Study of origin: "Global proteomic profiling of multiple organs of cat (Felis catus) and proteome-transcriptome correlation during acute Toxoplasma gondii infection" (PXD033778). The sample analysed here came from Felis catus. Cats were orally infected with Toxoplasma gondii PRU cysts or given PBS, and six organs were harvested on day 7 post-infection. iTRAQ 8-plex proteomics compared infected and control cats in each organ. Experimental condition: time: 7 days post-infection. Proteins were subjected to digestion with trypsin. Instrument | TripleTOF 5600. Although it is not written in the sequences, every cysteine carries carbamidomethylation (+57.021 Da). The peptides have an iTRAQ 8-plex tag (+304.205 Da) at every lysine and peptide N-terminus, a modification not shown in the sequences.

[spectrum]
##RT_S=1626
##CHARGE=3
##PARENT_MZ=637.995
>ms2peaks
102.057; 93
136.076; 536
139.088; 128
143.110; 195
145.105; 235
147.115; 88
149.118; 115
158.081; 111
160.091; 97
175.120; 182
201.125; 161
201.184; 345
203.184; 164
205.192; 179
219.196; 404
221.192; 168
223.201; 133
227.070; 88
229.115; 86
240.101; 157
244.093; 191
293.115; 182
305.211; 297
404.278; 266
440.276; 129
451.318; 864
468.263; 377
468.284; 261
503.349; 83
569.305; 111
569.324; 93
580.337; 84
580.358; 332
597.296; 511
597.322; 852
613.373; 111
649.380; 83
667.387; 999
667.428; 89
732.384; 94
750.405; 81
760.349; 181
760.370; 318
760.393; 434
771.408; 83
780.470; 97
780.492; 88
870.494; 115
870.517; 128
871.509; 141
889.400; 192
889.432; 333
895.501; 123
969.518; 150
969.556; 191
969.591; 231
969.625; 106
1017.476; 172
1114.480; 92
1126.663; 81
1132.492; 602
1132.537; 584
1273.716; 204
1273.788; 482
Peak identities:
451.318	y1 +K
580.358	y2 +E
667.387	y3 +S
780.470	y4 +L
895.501	y5 +D
468.284	b1 +Y
597.322	b2 +E
760.393	b3 +Y
889.432	b4 +E
1017.476	b5 +Q
1132.492	b6 +D
649.380	y3-H2O
1114.480	b6-H2O
440.276	a1
569.324	a2
732.384	a3
229.115	internal DL
244.093	internal QD
293.115	internal EY
136.076	immonium Y
305.211	cleaved tag
Putative peptide: YEYEQDLSEK
Chance of being right: 0.99
Mods: only the fixed ones; Calculated monoisotopic mass: 1910.9723 Da; Explained intensity: 46%; Cleavages seen: 9 of 9; Protein: MICOS complex subunit MIC60 (IMMT, A0ABI7VZU1); Organism: Felis catus; Precursor neutral mass: 1910.963 Da